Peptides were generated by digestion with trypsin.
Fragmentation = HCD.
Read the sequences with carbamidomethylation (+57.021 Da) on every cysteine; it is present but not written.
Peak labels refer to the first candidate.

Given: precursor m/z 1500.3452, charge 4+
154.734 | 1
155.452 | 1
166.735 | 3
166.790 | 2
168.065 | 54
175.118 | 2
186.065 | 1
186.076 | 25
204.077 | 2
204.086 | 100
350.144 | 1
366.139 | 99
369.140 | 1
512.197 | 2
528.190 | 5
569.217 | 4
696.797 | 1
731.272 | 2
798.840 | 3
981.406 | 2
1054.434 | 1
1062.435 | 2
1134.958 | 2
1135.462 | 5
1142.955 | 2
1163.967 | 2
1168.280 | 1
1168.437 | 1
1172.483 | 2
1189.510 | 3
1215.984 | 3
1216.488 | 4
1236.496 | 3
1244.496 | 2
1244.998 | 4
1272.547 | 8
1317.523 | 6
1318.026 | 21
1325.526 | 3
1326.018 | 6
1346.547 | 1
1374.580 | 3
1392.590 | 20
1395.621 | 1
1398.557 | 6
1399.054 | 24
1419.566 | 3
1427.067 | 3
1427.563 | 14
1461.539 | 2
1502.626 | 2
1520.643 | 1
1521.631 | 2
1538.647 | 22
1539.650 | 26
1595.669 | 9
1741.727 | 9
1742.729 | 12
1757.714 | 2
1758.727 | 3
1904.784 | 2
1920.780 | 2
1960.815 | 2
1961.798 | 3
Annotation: no assignments
Call: no peptide assigned
Observed mass: 5997.352 Da